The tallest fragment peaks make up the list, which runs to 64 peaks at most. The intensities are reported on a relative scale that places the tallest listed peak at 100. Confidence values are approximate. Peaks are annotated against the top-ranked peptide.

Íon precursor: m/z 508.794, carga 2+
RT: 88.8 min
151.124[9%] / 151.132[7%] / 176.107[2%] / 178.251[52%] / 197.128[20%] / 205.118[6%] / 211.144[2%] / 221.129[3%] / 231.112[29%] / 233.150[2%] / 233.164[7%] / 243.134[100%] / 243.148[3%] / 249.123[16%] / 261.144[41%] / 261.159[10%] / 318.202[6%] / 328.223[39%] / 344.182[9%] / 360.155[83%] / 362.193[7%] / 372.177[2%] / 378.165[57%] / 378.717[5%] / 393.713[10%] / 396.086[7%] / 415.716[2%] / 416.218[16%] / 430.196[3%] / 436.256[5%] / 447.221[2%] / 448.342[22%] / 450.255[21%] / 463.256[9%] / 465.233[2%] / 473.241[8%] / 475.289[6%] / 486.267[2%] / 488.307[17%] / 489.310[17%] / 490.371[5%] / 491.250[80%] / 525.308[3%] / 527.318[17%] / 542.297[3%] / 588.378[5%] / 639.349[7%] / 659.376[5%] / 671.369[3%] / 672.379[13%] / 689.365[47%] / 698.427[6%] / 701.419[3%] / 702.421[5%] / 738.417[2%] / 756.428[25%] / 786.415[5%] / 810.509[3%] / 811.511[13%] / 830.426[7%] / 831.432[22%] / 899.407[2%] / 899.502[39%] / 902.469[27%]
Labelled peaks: 328.223 [y3 +PIV] | 475.289 [y4 +F] | 659.376 [y6 +PS] | 756.428 [y7 +P] | 261.159 [b2 +FL] | 542.297 [b5 +PPS] | 689.365 [b6 +F] | 786.415 [b7 +P] | 899.502 [b8 +I] | 738.417 [y7-18] | 243.148 [b2-18] | 233.164 [a2]
Suggested sequence: FLPPSFPIV (99%)
Monoisotopic mass: 1015.5743 Da; Bond coverage: 6 of 8; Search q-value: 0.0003; Taxon: Homo sapiens; Observed mass: 1015.573 Da; Order not shown by the fragments: F1-L2, P4-S5
Apparently also in the isolation window: SLINVGLISV (2+, m/z 507.81): 205.118 [y2] | 318.202 [y3] | 488.307 [y5] | 527.318 [b5] | 701.419 [y7] | 810.509 [b8]

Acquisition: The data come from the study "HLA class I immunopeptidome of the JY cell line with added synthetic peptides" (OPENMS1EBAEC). The sample was taken from Homo sapiens. The sample: strain: JY cell line. Proteolytic digestion was not part of the sample preparation. Fragment ions were generated by CID.